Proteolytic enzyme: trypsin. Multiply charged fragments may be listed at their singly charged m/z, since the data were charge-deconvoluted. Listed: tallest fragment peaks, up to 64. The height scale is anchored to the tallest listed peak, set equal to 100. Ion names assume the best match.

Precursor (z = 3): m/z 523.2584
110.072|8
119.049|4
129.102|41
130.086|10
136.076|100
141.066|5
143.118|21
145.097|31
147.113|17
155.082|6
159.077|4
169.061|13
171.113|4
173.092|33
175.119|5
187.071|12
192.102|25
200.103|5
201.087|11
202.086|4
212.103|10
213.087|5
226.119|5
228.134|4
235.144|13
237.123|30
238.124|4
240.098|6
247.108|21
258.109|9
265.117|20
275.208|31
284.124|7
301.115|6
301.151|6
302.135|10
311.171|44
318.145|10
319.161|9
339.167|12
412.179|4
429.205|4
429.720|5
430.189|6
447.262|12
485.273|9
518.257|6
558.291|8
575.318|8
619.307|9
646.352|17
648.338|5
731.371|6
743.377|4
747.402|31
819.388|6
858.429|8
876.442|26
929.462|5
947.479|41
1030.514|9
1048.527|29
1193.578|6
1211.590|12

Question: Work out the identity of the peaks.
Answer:
- y1-H2O, 129.102
- y1-NH3, 130.086
- immonium Y, 136.076
- internal AV-CO, 143.118
- internal TA-CO, 145.097
- y1, 147.113
- internal TA-H2O, 155.082
- a2, 159.077
- b2-H2O, 169.061
- internal AV, 171.113
- internal TA, 173.092
- b2, 187.071
- internal AQ, 200.103
- internal AE, 201.087
- internal GAV, 228.134
- internal YT-CO, 237.123
- b3-H2O, 240.098
- internal YT-H2O, 247.108
- b3, 258.109
- internal YT, 265.117
- y2, 275.208
- internal TAE-H2O, 284.124
- internal QGD, 301.115
- internal TAQ, 301.151
- internal TAE, 302.135
- b4-H2O, 339.167
- y8-H2O^2+, 429.720
- y5-NH3, 558.291
- y5, 575.318
- y6, 646.352
- y7, 747.402
- y8-H2O, 858.429
- y8, 876.442
- y9-H2O, 929.462
- y9, 947.479
- y10-H2O, 1030.514
- y10, 1048.527
- y11-H2O, 1193.578
- y11, 1211.590

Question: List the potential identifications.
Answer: EGAVYTAETAQGDKK
Probability correct: 99%

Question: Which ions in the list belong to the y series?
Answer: y1, y2, y5, y6, y7, y8, y9, y10 and y11.

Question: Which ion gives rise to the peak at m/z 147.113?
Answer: The peak at m/z 147.113 is the ion y1, which here means the last residue (K), charge 1+.

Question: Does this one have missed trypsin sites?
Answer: Missed after K14; count 1.

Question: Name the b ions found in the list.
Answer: b2 and b3.